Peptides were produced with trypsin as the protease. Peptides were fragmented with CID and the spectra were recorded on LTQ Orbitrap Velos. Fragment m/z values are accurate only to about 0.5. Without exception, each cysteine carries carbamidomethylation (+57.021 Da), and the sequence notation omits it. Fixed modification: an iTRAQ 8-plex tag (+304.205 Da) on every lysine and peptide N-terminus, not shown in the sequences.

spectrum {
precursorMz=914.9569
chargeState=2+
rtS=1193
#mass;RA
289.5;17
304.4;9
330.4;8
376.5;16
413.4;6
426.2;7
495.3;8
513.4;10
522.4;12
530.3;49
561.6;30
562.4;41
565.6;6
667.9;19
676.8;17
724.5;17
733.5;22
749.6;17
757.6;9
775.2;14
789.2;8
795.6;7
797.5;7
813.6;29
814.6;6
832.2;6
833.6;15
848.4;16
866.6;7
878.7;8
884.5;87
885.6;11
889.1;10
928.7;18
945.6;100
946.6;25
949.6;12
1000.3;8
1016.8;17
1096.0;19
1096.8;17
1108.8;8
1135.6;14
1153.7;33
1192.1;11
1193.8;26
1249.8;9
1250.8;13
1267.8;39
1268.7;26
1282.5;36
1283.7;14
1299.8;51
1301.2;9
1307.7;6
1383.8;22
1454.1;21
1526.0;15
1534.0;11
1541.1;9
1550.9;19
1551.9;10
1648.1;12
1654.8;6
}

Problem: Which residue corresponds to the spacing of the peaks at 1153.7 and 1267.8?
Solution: The residue matching the gap of 114.1 is asparagine (N), residue mass 114.0.

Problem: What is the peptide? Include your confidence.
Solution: {"AADNGPDAPADGLANR": "almost certain"}

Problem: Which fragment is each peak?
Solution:
289.5	y2+
376.5	b1+
513.4	y5-NH3+
530.3	y5+
562.4	b3+
733.5	b5+
795.6	y8-H2O+
813.6	y8+ or b6-NH3+
866.6	y9-H2O+
884.5	y9+
885.6	y9+ 13C
928.7	b7-NH3+
945.6	b7+
946.6	b7+ 13C
1016.8	b8+
1135.6	y12-H2O+
1153.7	y12+
1249.8	y13-H2O+
1250.8	y13-NH3+
1267.8	y13+
1268.7	y13+ 13C
1299.8	b11+
1454.1	y15+
1541.1	b14+
1654.8	b15+